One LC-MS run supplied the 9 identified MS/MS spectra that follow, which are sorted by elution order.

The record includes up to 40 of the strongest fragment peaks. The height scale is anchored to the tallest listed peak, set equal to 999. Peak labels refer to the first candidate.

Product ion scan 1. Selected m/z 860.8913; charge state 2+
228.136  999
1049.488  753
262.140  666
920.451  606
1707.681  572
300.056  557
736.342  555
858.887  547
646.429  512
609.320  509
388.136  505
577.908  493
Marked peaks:
y_2	262.140
y_8	920.451
y_9	1049.488
b_2	228.136
EEE internal	388.136
Proposed sequence: LNADEEEGKNDIMDK
Confidence in the match: 0.90
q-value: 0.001 | Measured neutral mass: 1719.768 Da | Order not fixed by the main ion series: L1-N2, A3-E6, G8-M13, D14-K15

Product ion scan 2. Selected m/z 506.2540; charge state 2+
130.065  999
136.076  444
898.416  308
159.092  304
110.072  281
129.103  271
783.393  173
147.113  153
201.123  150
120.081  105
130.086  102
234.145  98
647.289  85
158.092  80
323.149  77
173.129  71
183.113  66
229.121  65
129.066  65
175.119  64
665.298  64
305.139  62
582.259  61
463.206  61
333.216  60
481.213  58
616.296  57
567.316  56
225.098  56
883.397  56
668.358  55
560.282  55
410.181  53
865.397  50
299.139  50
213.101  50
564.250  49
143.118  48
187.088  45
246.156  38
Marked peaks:
y_1	147.113
y_2	234.145
y_3	333.216
y_5	567.316
y_6	668.358
y_7	783.393
y_8	898.416
b_2	229.121
b_8	865.397
y_1-18	129.103
y_1-17	130.086
a_2	201.123
imm. F	120.081
Proposed sequence: IDDTSFVSK
Confidence in the match: 0.99
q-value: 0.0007 | Measured neutral mass: 1010.493 Da | Order not fixed by the main ion series: S5-F6

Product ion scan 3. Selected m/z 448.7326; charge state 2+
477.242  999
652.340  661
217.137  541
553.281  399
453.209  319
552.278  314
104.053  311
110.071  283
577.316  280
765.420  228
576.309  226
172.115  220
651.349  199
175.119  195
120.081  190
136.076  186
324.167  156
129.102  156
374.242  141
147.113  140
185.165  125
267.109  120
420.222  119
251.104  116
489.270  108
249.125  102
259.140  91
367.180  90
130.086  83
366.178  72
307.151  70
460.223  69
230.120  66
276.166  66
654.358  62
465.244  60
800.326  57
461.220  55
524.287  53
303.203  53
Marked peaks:
y_1	147.113
y_3	303.203
y_4	374.242
y_5	489.270
y_6	652.340
y_7	765.420
y_1-18	129.102
y_1-17	130.086
a_2	217.137
imm. M	104.053
imm. Y	136.076
Proposed sequence: MLYDAGVK
Confidence in the match: 0.99
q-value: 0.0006 | Measured neutral mass: 895.451 Da | Order not fixed by the main ion series: G6-V7
Looks chimeric with: SVHEVVLVGGSTR/3 at m/z 447.25, with y_1 175.119, y_2 276.166, b_3 324.167, y_4 420.222, b_4 453.209, y_5 477.242, b_5 552.278, y_6 576.309, b_6 651.349

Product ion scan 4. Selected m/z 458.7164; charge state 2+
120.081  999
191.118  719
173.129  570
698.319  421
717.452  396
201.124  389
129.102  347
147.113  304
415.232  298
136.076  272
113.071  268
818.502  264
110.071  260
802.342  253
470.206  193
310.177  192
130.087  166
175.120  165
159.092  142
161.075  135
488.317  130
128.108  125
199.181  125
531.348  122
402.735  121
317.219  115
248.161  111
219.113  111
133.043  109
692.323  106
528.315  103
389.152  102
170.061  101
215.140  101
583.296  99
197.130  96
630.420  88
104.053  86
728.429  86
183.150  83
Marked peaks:
y_1	147.113
y_2	310.177
y_3	470.206
y_4	583.296
y_5	698.319
b_2	219.113
y_1-18	129.102
y_1-17	130.087
a_2	191.118
DIC(+57.02) internal	389.152
imm. F	120.081
imm. C(cam)	133.043
imm. Y	136.076
Proposed sequence: AFDIC(+57.02)YK
Confidence in the match: 0.99
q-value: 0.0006 | Measured neutral mass: 915.418 Da | Order not fixed by the main ion series: A1-F2
Looks chimeric with: VTSVTIGIK/2 at m/z 459.29, with b_2 201.124, y_3 317.219, y_5 531.348, y_6 630.420, y_7 717.452, y_8 818.502

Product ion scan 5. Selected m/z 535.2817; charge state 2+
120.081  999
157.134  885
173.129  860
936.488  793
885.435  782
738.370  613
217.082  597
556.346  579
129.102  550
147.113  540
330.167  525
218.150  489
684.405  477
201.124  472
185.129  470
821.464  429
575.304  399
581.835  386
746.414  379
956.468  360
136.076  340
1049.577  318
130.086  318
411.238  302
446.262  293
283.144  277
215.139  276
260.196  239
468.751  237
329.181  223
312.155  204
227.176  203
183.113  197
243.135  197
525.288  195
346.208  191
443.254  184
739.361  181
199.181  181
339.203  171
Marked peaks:
y_1	147.113
y_2	260.196
y_4	446.262
y_5	575.304
y_6	738.370
y_7	885.435
y_8	956.468
b_2	185.129
y_1-18	129.102
y_1-17	130.086
a_2	157.134
imm. F	120.081
imm. Y	136.076
Proposed sequence: LAFYEGEIK
Confidence in the match: 0.99
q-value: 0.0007 | Measured neutral mass: 1068.549 Da | Order not fixed by the main ion series: G6-E7
Looks chimeric with: ISEILLDHGAPIQAK/3 at m/z 535.64, with b_2 201.124, y_2 218.150, b_3 330.167, y_3 346.208, y_5 556.346, y_7 684.405, y_8 821.464, y_9 936.488, y_10 1049.577

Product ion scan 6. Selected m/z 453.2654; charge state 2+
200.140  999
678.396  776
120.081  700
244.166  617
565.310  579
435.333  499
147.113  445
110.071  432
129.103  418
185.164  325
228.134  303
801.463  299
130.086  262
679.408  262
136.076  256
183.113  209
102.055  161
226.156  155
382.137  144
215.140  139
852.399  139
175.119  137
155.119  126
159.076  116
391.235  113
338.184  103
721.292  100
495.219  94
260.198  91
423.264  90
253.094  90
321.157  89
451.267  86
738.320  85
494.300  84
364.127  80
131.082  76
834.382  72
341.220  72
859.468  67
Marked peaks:
y_1	175.119
y_2	338.184
y_3	451.267
y_4	565.310
y_5	678.396
b_2	228.134
b_3	341.220
y_2-17	321.157
a_2	200.140
imm. Y	136.076
Proposed sequence: NLINLYR
Confidence in the match: 0.98
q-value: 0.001 | Measured neutral mass: 904.516 Da | Order not fixed by the main ion series: N1-L2

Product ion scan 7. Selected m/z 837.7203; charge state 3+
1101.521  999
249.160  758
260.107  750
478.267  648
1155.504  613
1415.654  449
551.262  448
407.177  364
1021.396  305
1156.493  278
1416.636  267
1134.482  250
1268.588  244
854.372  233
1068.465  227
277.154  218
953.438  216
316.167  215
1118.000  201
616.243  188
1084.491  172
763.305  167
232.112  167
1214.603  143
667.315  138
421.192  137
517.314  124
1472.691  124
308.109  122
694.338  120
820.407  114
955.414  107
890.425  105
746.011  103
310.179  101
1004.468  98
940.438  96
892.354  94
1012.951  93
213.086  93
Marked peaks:
y_4	517.314
y_7	890.425
y_8	1004.468
y_9	1101.521
y_9^2	551.262
y_10	1214.603
y_12	1472.691
y_19^2	1118.000
b_2	277.154
y_9-17	1084.491
a_2	249.160
PDGSC(+57.02)V internal	616.243
Proposed sequence: YLPDGSC(+57.02)VFEEIPNEEDKNQK
Confidence in the match: 0.90
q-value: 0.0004 | Measured neutral mass: 2510.139 Da | Order not fixed by the main ion series: Y1-L2, P3-F9, E15-D17, K18-K21
Looks chimeric with: VC(+57.02)FLSDVC(+57.02)SEPAYK/2 at m/z 837.88, with b_2 260.107, y_2 310.179, b_3 407.177, y_4 478.267, y_6 694.338, y_7 854.372, y_8 953.438, y_9 1068.465, y_10 1155.504, y_11 1268.588, y_12 1415.654

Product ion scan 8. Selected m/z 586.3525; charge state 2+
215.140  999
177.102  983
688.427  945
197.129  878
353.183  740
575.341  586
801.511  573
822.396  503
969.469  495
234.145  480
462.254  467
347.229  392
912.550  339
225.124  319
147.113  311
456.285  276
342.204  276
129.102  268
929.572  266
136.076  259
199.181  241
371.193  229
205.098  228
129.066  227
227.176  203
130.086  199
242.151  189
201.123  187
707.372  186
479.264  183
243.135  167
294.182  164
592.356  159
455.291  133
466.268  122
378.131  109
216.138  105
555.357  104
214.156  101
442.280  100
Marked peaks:
y_1	147.113
y_2	234.145
y_3	347.229
y_4	462.254
y_5	575.341
y_6	688.427
y_7	801.511
y_8	929.572
b_2	243.135
b_3	371.193
y_1-18	129.102
y_1-17	130.086
y_2-18	216.138
y_8-18^2	456.285
b_2-18	225.124
b_3-18	353.183
b_4-18	466.268
a_2	215.140
IL-28 internal	199.181
IS internal	201.123
IQ-28 internal	214.156
IL internal	227.176
IQ internal	242.151
LLD internal	342.204
Proposed sequence: EIQILLDISK
Confidence in the match: 0.99
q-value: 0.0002 | Measured neutral mass: 1170.690 Da | Order not fixed by the main ion series: E1-I2
Looks chimeric with: GFFDDINAFK/2 at m/z 587.28, with b_2 205.098, y_2 294.182, y_4 479.264, y_6 707.372, y_7 822.396, y_8 969.469

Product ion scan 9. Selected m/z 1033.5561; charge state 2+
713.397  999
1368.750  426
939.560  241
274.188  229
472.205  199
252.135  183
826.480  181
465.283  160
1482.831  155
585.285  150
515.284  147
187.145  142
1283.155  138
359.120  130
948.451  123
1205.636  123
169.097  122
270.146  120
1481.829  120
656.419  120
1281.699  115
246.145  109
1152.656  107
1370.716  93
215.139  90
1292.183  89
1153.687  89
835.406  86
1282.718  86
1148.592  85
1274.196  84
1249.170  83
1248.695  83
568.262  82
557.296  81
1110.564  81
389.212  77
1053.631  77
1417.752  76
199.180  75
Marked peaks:
y_2	274.188
y_3	389.212
y_6	713.397
y_7	826.480
y_8	939.560
y_10	1152.656
y_11	1281.699
y_12	1368.750
y_13	1481.829
b_4	472.205
b_5	585.285
b_5-17	568.262
NDE internal	359.120
y_13 13C	1482.831
Proposed sequence: INDELISENVLIPLNDVR
Confidence in the match: 0.90
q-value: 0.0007 | Measured neutral mass: 2065.098 Da | Order not fixed by the main ion series: I1-E4, N9-V10, P13-N15, V17-R18

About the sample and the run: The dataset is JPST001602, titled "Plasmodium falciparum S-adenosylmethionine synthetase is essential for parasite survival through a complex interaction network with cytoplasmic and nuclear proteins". Recorded for this sample: organism: Plasmodium falciparum; strain: NF54; extract: streptavidin pull-down of biotinylated proteins; method: nanoLC-MS/MS Orbitrap Exploris 480 DDA positive mode. The proteins underwent trypsin digestion. Fragmentation type: HCD.